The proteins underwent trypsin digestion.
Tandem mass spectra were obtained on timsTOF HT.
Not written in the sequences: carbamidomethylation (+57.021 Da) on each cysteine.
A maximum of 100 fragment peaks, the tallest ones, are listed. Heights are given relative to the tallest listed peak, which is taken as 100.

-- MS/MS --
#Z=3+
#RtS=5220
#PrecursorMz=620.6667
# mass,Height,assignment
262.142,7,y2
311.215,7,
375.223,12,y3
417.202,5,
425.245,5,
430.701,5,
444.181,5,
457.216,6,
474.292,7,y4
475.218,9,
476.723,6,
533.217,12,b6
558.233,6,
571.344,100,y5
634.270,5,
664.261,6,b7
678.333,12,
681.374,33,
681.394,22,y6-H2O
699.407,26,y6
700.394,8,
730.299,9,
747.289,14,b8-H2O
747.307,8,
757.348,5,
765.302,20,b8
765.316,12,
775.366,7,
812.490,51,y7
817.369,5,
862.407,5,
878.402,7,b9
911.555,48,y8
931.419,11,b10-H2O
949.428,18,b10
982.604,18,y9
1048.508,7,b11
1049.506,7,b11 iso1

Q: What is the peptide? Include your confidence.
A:
1. SSTGEAMTLAVLQPVLDK (99%)